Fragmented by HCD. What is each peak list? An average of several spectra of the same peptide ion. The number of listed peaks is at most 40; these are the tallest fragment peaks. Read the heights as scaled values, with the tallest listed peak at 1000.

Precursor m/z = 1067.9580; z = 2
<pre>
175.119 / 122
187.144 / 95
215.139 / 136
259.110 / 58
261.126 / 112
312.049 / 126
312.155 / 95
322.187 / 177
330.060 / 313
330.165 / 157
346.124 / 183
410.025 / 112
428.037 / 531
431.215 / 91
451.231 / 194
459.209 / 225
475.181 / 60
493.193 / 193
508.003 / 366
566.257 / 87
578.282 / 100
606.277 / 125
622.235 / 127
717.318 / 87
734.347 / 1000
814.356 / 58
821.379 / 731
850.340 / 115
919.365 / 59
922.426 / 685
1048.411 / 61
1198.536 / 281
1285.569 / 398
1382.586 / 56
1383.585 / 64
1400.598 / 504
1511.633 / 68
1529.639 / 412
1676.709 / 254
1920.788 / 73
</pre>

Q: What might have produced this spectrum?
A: {"ITDEFEDSEFTSPADEFR": "very high, 99%"}

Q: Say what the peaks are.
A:
734.347	y6
821.379	y7
922.426	y8
1400.598	y12
1529.639	y13
1285.569	y11
1198.536	y10
1676.709	y14
459.209	b4
451.231	y3
493.193	int(TDEF)
346.124	int(TDE)
322.187	y2
330.165	b3
215.139	b2
606.277	b5
175.119	y1
850.340	b7
578.282	a5
312.155	b3-H2O
187.144	a2
431.215	a4
566.257	y4
1920.788	y16
1511.633	y13-H2O
1383.585	y12-H2O+i
1048.411	b9-H2O
919.365	b8-H2O
1382.586	y12-H2O

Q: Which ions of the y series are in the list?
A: y1, y2, y3, y4, y6, y7, y8, y10, y11, y12, y13, y14 and y16.

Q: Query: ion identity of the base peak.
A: m/z 734.347 is due to y6, that is, the last 6 residues (PADEFR), charge 1+.

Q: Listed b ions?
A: b2, b3, b4, b5 and b7.

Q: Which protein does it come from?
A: Protein/nucleic acid deglycase 2 (yhbO, P45470), residues 9 to 26.